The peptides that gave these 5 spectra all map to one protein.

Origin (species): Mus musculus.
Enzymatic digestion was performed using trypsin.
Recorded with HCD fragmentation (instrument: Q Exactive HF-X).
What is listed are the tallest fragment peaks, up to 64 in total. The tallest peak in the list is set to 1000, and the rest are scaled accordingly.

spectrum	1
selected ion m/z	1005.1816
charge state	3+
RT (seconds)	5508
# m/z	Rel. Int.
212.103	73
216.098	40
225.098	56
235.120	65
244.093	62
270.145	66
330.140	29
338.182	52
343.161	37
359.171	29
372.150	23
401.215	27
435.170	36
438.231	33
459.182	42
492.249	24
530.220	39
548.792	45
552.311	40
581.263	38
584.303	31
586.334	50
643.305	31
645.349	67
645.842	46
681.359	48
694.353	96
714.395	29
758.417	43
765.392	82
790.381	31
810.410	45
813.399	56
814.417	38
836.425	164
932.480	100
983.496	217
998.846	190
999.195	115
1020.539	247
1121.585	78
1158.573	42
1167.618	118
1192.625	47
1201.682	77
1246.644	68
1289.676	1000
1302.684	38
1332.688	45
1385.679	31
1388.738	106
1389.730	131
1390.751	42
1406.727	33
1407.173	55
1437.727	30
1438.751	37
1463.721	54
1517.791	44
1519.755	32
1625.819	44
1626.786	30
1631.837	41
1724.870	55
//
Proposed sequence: SHIENIAAFLASQNEVPATPLEELTYR
Estimated confidence: firm, 99%
Fragment ions:
1289.676 y11
1020.539 y8
983.496 b9
836.425 b8
1389.730 y12 M+1
1167.618 b11
1388.738 y12
694.353 b6
765.392 b7
1121.585 y9
645.349 y11^2
270.145 internal PAT
244.093 internal EN
225.098 b2
813.399 b15^2
1724.870 b16
338.182 b3
681.359 y5
1192.625 y10
548.792 b10^2
810.410 y6
1517.791 y13
459.182 internal SQNE
1158.573 b22-NH3^2
1631.837 y14
552.311 y4
216.098 internal SQ
581.263 b5
343.161 internal NEV
584.303 b11^2
330.140 internal SQN
492.249 b9^2
372.150 internal QNE

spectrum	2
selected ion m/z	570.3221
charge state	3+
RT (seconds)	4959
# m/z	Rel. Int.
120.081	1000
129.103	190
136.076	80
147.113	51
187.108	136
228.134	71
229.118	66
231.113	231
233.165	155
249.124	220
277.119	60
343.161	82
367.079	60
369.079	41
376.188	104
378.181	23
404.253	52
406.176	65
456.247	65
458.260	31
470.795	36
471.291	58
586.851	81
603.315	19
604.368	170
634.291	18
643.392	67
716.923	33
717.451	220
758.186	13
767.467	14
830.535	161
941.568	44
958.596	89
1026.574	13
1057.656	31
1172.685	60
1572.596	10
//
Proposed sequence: EFFLDVQILSLKEK
Estimated confidence: firm, 99%
Fragment ions:
120.081 immonium F
717.451 y6
249.124 a2
129.103 y1-H2O
604.368 y5
830.535 y7
376.188 internal FLD
958.596 y8
343.161 internal DVQ
586.851 y10^2
228.134 internal VQ
643.392 y11^2
229.118 internal LD
456.247 internal LDVQ
406.176 b3-H2O
1172.685 y10
277.119 b2
471.291 y8-NH3^2
404.253 y3
147.113 y1
941.568 y8-NH3
470.795 y8-H2O^2
716.923 y12^2
1057.656 y9
458.260 internal SLKE
634.291 b5-H2O

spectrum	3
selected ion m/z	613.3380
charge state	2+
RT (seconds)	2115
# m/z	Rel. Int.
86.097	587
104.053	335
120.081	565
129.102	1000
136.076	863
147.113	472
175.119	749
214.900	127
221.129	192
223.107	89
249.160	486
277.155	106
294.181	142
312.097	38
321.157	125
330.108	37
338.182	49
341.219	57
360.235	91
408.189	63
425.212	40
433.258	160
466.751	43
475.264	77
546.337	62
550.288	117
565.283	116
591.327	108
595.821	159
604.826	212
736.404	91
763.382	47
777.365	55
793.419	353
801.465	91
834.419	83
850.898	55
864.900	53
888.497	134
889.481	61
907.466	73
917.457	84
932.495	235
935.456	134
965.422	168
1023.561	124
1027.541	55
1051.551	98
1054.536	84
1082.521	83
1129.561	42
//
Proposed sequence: YIRGPTLSYR
Estimated confidence: firm, 99%
Fragment ions:
136.076 immonium Y
175.119 y1
86.097 immonium L/I
249.160 a2
793.419 y7
932.495 y8-NH3
604.826 parent-NH3^2
433.258 b3
888.497 b8
321.157 y2-NH3
1023.561 a9
277.155 b2
1051.551 b9
736.404 y6
801.465 b7
475.264 y8^2
408.189 y3-NH3
338.182 y2
466.751 y8-NH3^2
425.212 y3

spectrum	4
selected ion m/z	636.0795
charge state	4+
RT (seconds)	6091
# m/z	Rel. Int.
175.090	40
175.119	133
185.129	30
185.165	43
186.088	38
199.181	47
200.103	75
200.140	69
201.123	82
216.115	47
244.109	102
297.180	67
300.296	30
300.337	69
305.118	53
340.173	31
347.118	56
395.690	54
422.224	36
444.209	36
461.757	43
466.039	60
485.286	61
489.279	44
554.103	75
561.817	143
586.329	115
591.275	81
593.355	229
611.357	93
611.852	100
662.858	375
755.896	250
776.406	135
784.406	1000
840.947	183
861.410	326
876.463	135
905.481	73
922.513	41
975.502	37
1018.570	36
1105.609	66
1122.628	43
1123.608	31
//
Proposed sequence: AKEDFAQAIGWCVSLITDYRVR
Estimated confidence: firm, 99%
Fragment ions:
784.406 y13^2
662.858 y11^2
861.410 b8
755.896 y12^2
593.355 y4
840.947 y14^2
561.817 y9^2
876.463 y15^2
175.119 y1
244.109 internal GW
611.357 y10^2
201.123 internal SL
591.275 b5
200.103 internal AQ
905.481 y7-NH3
200.140 b2
297.180 y4^2
1105.609 y9-NH3
347.118 internal GWC
395.690 b7^2
216.115 internal GW-CO
1122.628 y9
461.757 y7^2
922.513 y7
444.209 b4
1018.570 y8-NH3
185.129 internal AI

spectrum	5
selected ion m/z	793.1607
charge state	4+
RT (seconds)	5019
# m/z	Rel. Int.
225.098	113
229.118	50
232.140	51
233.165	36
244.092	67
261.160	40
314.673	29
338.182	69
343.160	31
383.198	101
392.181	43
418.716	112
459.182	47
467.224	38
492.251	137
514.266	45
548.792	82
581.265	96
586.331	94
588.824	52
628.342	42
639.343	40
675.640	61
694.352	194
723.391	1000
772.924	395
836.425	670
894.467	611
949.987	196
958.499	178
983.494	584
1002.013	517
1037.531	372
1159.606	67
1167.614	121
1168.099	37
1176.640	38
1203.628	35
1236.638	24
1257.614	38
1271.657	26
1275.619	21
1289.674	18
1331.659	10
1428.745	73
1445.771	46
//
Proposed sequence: SHIENIAAFLASQNEVPATPLEELTYRR
Estimated confidence: firm, 99%
Fragment ions:
723.391 y12^2
836.425 b8
894.467 y15^2
983.494 b9
1002.013 y17^2
772.924 y13^2
1037.531 y18^2
949.987 y16-NH3^2
694.352 b6
958.499 y16^2
492.251 b9^2
1167.614 b11
225.098 b2
418.716 b8^2
383.198 b7^2
581.265 b5
548.792 b10^2
1428.745 y12-NH3
338.182 b3
1159.606 y9-NH3
244.092 internal EN
588.824 y9^2
229.118 internal EV
459.182 internal SQNE
1445.771 y12
639.343 y10^2
261.160 internal FL
467.224 b4
1176.640 y9
233.165 internal FL-CO
343.160 internal NEV
1236.638 b12-H2O

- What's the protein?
  PWWP domain-containing DNA repair factor 3A (Pwwp3a, Q6DID5).

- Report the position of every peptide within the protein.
  EFFLDVQILSLKEK (35-48), SHIENIAAFLASQNEVPATPLEELTYR (62-88), SHIENIAAFLASQNEVPATPLEELTYRR (62-89), AKEDFAQAIGWCVSLITDYRVR (449-470), YIRGPTLSYR (655-664).

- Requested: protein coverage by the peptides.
  The sequence coverage is 74 of 682 residues, equal to 11%.